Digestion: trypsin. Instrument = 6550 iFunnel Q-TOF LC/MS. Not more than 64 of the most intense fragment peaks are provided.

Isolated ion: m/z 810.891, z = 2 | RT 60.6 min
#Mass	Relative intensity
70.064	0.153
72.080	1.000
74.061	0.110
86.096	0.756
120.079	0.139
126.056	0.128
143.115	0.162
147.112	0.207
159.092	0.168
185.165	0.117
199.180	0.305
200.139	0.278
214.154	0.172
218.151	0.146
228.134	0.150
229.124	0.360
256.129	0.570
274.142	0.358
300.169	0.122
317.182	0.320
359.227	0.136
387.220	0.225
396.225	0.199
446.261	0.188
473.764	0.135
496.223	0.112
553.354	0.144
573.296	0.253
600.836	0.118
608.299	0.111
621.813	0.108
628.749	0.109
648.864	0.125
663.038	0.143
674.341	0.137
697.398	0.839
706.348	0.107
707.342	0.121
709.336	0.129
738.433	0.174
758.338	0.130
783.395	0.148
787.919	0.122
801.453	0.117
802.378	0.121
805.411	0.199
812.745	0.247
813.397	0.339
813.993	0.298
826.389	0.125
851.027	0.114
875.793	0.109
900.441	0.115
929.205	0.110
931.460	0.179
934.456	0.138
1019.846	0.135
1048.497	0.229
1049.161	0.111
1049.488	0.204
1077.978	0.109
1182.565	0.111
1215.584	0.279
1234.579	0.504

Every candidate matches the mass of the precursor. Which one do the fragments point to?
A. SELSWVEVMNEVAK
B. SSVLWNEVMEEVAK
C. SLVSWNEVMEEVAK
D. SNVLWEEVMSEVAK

B: SSVLWNEVMEEVAK. Count of matched b and y ions: 3 for A, 12 for B, 10 for C and 3 for D.

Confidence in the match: probable, 90%
Explained peaks: y1 147.112, y2 218.151, y4 446.261, y6 706.348, y7 805.411, y8 934.456, y9 1048.497, y10 1234.579, y11²⁺ 674.341, b3 274.142, b4 387.220, b5 573.296, y2-H2O 200.139, b3-H2O 256.129, a4 359.227, parent-NH3²⁺ 802.378, Imm-V 72.080, Imm-L/I 86.096, Imm-W 159.092